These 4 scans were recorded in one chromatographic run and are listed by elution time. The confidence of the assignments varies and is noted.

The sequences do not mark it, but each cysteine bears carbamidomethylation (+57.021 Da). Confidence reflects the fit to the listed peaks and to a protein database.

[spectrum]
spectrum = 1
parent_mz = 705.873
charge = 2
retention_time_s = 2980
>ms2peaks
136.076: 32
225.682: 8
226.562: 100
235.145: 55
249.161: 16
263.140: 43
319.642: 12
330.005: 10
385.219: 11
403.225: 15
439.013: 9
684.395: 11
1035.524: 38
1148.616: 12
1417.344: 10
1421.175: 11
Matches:
1) VYIGNYNALQQK	very likely
Elemental formula: C64H99N17O19 | Theoretical neutral mass: 1409.7303 Da | Share of listed intensity explained: 52% | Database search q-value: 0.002
Peak annotations: 136.076 imm. Y, 235.145 a2, 263.140 b2, 385.219 y3-H2O, 403.225 y3, 1035.524 y9, 1148.616 y10

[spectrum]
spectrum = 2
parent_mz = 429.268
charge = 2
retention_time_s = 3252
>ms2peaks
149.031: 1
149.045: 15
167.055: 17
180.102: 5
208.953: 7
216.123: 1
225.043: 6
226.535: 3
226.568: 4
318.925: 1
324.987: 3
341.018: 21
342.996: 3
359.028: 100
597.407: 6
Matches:
1) IM[Oxidation]PIRVL	toss-up
Peak annotations: 597.407 y5

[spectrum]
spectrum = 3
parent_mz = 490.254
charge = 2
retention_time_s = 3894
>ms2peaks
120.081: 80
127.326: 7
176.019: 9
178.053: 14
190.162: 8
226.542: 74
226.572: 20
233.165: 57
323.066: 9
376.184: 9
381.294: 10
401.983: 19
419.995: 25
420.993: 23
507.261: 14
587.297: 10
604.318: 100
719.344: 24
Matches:
1) FIDPFQGR	likely
Peak annotations: 120.081 imm. F, 233.165 a2, 376.184 b3, 507.261 y4, 587.297 y5-NH3, 604.318 y5, 719.344 y6

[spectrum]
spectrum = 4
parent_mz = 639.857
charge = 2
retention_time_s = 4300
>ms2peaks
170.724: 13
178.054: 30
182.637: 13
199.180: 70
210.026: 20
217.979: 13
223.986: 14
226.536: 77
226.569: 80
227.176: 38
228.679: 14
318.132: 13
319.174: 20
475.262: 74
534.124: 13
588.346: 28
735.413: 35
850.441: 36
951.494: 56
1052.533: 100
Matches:
1) LLTTDFIGVSGR	near certain
Elemental formula: C57H95N15O18 | Theoretical neutral mass: 1277.6980 Da | Share of listed intensity explained: 62% | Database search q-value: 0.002
Peak annotations: 199.180 a2, 227.176 b2, 318.132 TTD internal, 319.174 y3, 475.262 y5, 588.346 y6, 735.413 y7, 850.441 y8, 951.494 y9, 1052.533 y10

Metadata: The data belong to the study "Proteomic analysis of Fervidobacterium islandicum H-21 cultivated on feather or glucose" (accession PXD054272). The sample analysed here came from Fervidobacterium islandicum. The study asks which enzymes the thermophilic anaerobe Fervidobacterium islandicum H-21 uses to degrade feather keratin. Cells were grown with chicken feather or glucose as sole carbon source, and the cellular proteome and exoproteome were compared by label-free shotgun proteomics. Digested with trypsin. Spectra were acquired on Orbitrap Exploris 480.